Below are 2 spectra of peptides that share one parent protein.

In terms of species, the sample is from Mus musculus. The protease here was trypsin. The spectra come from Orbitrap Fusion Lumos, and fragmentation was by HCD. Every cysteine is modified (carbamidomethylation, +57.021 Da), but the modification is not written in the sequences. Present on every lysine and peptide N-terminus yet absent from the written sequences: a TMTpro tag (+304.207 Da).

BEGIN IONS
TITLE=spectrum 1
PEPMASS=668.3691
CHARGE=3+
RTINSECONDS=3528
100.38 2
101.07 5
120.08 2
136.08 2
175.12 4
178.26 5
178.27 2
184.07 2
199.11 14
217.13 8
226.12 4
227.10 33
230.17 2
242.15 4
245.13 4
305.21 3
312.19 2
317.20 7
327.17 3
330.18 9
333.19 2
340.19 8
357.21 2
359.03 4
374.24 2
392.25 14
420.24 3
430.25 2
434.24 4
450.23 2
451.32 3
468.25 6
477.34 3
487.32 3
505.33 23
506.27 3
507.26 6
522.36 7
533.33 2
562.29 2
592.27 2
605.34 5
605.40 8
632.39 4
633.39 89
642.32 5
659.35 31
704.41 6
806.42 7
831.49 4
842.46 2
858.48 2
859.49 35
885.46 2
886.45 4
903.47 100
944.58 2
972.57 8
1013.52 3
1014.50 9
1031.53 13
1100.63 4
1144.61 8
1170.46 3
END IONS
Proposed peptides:
1) SLQPEIQPFPQTASR - high, 99%
Fragment assignments:
101.07	imm. Q
120.08	imm. F
175.12	y1
199.11	int. PE-CO
226.12	int. QP
227.10	int. PE
242.15	int. LQ
245.13	y2-NH3
305.21	cleaved tag
327.17	int. PQT
330.18	y6 2+
333.19	y3
340.19	int. PEI
392.25	b1
434.24	y4
468.25	int. LQPE
477.34	a2
487.32	b2-H2O
505.33	b2
507.26	y9-H2O 2+
562.29	y5
605.40	a3
633.39	b3
642.32	y6-NH3
659.35	y6
806.42	y7
831.49	a5
842.46	b5-NH3
859.49	b5
885.46	y8-H2O
886.45	y8-NH3
903.47	y8
972.57	b6
1013.52	y9-H2O
1014.50	y9-NH3
1031.53	y9
1100.63	b7
1144.61	y10

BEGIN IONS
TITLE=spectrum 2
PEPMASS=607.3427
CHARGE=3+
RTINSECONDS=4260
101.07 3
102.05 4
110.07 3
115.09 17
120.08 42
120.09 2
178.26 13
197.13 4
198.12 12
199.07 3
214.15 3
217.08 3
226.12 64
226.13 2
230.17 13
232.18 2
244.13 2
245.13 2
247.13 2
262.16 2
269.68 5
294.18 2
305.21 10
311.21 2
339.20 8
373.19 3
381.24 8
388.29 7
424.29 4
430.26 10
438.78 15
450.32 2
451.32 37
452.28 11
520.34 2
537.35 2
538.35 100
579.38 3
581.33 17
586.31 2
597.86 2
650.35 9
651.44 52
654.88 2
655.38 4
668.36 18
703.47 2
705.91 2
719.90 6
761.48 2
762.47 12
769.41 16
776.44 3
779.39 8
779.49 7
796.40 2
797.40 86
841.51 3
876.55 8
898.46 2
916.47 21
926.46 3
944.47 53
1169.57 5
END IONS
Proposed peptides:
1) FESEFPQISK - high, 99%
Fragment assignments:
101.07	imm. Q
102.05	imm. E
120.08	imm. F
198.12	int. PQ-CO
199.07	int. ES-H2O
217.08	int. ES
226.12	int. PQ
245.13	int. FP
269.68	y2 2+
305.21	cleaved tag
339.20	int. PQI
373.19	int. FPQ
381.24	y4-H2O 2+
424.29	a1
430.26	y5-NH3 2+
438.78	y5 2+
451.32	y1
452.28	b1
520.34	y2-H2O
538.35	y2
581.33	b2
650.35	b3-H2O
651.44	y3
668.36	b3
761.48	y4-H2O
762.47	y4-NH3
769.41	a4
779.39	b4-H2O
779.49	y4
797.40	b4
876.55	y5
916.47	a5
926.46	b5-H2O
944.47	b5
1169.57	b7

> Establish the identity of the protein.
Histidine-rich glycoprotein (Hrg, Q9ESB3).

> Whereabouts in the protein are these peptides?
SLQPEIQPFPQTASR (488-502), FESEFPQISK (508-517).

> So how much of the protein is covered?
25 of 525 residues, which is 5%.